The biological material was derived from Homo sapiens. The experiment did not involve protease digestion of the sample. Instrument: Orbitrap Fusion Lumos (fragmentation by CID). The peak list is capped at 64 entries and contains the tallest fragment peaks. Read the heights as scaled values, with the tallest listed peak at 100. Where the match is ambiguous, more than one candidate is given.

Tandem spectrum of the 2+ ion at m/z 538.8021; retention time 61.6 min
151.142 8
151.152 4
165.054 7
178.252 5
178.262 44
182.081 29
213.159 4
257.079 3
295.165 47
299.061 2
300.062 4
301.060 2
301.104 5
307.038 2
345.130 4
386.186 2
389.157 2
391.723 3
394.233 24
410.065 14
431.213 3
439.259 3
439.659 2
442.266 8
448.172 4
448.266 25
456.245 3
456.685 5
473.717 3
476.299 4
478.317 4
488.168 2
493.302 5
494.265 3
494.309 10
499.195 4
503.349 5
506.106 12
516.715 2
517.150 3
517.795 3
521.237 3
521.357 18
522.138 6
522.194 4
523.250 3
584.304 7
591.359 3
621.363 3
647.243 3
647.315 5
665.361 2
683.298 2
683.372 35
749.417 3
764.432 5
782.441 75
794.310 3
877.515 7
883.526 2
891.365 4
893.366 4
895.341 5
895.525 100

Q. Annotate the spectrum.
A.
182.081,y1
213.159,internal VL
295.165,y2
394.233,y3
456.245,b4
493.302,y4
584.304,b5
621.363,y5
665.361,b6-H2O
683.372,b6
749.417,y6
764.432,b7-H2O
782.441,b7
877.515,b8-H2O
895.525,b8

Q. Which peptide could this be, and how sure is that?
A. EVVQQVVLY (0.99)

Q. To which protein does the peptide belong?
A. Ferry endosomal RAB5 effector complex subunit 3 (FERRY3, Q9NQ89), residues 366 to 374.

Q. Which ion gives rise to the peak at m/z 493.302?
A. That's y4 at m/z 493.302, in other words the last 4 residues (VVLY), charge 1+.